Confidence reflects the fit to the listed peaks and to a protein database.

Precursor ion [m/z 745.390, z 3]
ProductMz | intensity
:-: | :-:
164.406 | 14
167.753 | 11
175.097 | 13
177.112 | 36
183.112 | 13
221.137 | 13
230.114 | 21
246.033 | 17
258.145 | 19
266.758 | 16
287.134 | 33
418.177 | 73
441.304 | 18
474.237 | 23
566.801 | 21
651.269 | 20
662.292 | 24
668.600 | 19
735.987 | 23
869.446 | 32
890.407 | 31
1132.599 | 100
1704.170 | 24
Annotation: {"258.145": "y2-H2O", "287.134": "b2", "418.177": "b3", "566.801": "y11++", "662.292": "b5", "890.407": "b7", "1132.599": "y11"}
Proposed sequence: [+57.0215]-TQMPFLDLVPSNLGLAGFEK
Assignment confidence: 0.40
Alternative assignments: n/a
Neutral mass: 2233.148 Da

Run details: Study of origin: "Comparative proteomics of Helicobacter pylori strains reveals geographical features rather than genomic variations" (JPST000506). Sample conditions: organism: Helicobacter pylori. The proteins were cleaved with trypsin.